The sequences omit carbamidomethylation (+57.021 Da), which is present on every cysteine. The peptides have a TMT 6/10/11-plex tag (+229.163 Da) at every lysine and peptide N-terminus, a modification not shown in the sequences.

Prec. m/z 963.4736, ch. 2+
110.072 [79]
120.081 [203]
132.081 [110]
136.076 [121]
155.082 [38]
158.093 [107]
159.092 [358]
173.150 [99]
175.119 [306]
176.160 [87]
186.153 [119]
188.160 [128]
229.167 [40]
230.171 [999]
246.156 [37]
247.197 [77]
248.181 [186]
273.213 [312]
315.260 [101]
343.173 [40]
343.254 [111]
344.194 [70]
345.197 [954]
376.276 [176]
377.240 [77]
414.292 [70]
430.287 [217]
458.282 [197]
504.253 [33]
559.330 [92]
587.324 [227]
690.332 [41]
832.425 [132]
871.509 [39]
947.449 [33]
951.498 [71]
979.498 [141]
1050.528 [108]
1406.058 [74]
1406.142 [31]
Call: DIESTGFAWWSGNAR
P(correct): 99%
Mods: only the fixed ones
Formula: C84[13C]4H125N22[15N]O26
Error: +2.9 ppm
Share of listed intensity explained: 67%
Cleavages seen: 10 of 14
Protein: Photosystem II CP43 reaction center protein (psbC, Q4G396)
Residues: 25-39
Taxon: Emiliania huxleyi
Order not fixed by the main ion series: S4-G6, S11-N13
Peak annotations: 175.119 -> y1, 246.156 -> y2, 504.253 -> y5, 690.332 -> y6, 947.449 -> y8, 345.197 -> b1, 458.282 -> b2, 587.324 -> b3, 832.425 -> b6, 979.498 -> b7, 1050.528 -> b8, 158.093 -> y1-NH3, 343.173 -> y3-NH3, 430.287 -> a2, 559.330 -> a3, 951.498 -> a7, 120.081 -> imm(F), 159.092 -> imm(W), 230.171 -> cleaved tag

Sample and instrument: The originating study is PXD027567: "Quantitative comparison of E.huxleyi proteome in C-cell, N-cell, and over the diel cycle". The analysed material came from Emiliania huxleyi. Cells sonicated in SDS buffer, FASP/on-filter tryptic digest, TMT labelling, C18 desalting; nanoLC (EASY-nLC 1000, C18, 4 h gradient) on Q Exactive HF. Protein digestion was performed with trypsin. Spectra from Q Exactive HF, fragmentation method HCD.